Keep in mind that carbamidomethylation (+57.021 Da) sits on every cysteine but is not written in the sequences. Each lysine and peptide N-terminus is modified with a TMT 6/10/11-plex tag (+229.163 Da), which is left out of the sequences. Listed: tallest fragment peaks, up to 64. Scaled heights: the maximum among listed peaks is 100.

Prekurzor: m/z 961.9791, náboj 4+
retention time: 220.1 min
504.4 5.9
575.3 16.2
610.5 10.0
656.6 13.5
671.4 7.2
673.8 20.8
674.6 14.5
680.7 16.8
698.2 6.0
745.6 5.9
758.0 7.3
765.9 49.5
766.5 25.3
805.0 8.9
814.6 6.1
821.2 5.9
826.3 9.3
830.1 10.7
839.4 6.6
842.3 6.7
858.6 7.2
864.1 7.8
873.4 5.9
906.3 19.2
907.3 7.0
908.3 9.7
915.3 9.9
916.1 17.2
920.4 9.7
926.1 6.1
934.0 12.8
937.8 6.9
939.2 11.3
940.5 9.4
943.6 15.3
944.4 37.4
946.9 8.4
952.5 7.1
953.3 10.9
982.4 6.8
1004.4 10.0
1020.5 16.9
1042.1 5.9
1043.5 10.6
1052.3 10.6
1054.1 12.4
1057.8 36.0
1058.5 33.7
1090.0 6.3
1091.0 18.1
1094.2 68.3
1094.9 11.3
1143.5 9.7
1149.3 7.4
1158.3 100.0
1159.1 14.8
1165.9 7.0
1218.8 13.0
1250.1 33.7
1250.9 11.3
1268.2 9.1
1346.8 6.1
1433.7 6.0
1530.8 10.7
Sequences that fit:
* FILDGWHEM[Oxidation]DPENPLFQPSPSM[Oxidation]NNLVAQK	highly likely
Mods: oxidation on M9 and oxidation on M22
Elemental formula: C167[13C]8H264N40[15N]2O51S2
Theoretical neutral mass: 3843.9006 Da
Intensity explained: 40%
Stretches of unproven order: F1-D4, G5-D10, P11-E12, N13-L15, P18-S19, P20-L25, V26-A27, Q28-K29
Fragment matches:
504.4	y2+
656.6	y4-H2O+
674.6	y4+
745.6	b10++
765.9	y12++
830.1	y13++
858.6	b12++
943.6	b6-H2O+
1020.5	b15++
1043.5	y25+++
1094.2	b16++
1149.3	b17-H2O++
1158.3	b17++
1250.1	b19++
1346.8	y10+
1530.8	y12+

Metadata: The analysed material came from Rattus norvegicus. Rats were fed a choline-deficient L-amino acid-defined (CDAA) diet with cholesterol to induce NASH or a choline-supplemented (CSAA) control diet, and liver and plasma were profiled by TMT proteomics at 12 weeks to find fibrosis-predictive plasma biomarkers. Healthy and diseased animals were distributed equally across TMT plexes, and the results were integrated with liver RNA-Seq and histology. Sample details: strain: Han Wistar (RjHan:WI); time: 12 weeks on diet; diet: CDAA and CSAA animals mixed in one TMT plex. The enzyme used for digestion was trypsin. Acquired on Orbitrap Fusion Lumos with CID. Expect fragment mass errors of up to 0.5 m/z.